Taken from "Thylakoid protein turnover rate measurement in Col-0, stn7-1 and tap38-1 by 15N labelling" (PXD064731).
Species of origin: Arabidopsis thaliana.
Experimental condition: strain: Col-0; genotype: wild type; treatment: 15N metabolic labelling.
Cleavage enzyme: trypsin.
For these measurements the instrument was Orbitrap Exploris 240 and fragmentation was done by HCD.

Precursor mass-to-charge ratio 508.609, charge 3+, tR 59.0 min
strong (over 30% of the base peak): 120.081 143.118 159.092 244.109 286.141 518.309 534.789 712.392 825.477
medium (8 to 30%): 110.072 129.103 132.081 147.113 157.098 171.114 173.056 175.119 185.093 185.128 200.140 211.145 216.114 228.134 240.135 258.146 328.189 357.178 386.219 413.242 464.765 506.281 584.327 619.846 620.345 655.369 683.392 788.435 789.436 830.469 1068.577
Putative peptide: DGIAVGWLGHPVFR (prob. 99%)
PTMs: none
Elemental formula: C72H106N20O17
Calculated mass: 1522.8045 Da
Share of listed intensity explained: 84%
Backbone bonds with an ion: 10 of 13
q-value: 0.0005
Interpreted peaks:
110.072 → imm H
120.081 → imm F
129.103 → int VG-CO
143.118 → int GI-CO
157.098 → int VG
159.092 → imm W
171.114 → int GI
173.056 → b2
175.119 → y1
185.128 → int IA
216.114 → int GW-CO
228.134 → int AVG
244.109 → int GW
258.146 → a3
286.141 → b3
328.189 → y5++
357.178 → b4
413.242 → y7++
506.281 → y8++
518.309 → y4
534.789 → y9++
584.327 → y10++
619.846 → y11++
620.345 → y11++ isotope
655.369 → y5
712.392 → y6
825.477 → y7
1068.577 → y9